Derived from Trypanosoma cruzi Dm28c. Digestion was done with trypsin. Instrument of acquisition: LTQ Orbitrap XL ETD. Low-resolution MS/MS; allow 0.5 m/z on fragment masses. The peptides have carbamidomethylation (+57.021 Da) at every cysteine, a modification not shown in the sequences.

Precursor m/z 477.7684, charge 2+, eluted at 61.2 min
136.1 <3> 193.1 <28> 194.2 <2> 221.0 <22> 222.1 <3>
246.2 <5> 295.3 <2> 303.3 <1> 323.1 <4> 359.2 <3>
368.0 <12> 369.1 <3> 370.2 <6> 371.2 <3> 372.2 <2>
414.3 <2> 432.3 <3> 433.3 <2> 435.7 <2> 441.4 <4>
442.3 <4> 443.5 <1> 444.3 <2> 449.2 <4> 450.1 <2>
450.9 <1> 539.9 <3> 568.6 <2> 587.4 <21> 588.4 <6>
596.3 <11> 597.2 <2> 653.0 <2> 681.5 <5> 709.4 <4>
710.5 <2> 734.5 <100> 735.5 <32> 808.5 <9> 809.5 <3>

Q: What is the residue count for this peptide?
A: The peptide has 8 residues.

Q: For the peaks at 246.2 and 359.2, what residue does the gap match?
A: Peak-to-peak difference 113.0; matches leucine or isoleucine (L/I), residue mass 113.1.

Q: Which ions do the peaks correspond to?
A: {"246.2": "y2", "359.2": "y3", "587.4": "y5", "734.5": "y6", "368.0": "y6++", "221.0": "b2", "596.3": "b5", "709.4": "b6", "808.5": "b7", "193.1": "a2", "681.5": "a6", "136.1": "Y immonium", "588.4": "y5 isotope", "597.2": "b5 isotope", "710.5": "b6 isotope", "735.5": "y6 isotope", "809.5": "b7 isotope"}

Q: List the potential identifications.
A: GYFDLLVK [0.95]

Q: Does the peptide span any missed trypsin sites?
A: It has none.

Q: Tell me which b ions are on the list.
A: b2, b5, b6 and b7.